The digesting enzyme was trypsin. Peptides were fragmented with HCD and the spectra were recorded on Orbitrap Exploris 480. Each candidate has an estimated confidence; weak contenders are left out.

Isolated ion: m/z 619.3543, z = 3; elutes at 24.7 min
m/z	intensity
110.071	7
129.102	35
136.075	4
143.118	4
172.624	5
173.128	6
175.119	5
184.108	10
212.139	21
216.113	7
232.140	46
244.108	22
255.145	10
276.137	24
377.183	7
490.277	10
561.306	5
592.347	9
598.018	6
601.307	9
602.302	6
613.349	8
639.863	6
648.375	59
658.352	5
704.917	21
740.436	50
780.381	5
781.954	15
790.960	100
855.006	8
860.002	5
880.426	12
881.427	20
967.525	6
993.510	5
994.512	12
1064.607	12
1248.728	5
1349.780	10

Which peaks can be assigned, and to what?
175.119 is y1+; 232.140 is y2+; 704.917 is y13++; 740.436 is y14++; 790.960 is y15++; 855.006 is y16++; 276.137 is b2+; 377.183 is b3+; 561.306 is b5+; 648.375 is b12++; 967.525 is y9-NH3+; 781.954 is y15-H2O++; 212.139 is b2-CH4SO+; 639.863 is b12-NH3++; 598.018 is prec-CH4SO+++; 613.349 is prec-H2O+++

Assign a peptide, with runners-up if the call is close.
M(ox)KTALPTIGIRPTIDGR 0.99

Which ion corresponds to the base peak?
Ion y15++ is the peak at m/z 790.960: the last 15 residues (TALPTIGIRPTIDGR), charge 2+.

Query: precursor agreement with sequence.
m/z calculated: 619.3523. Resulting error: +3.3 ppm.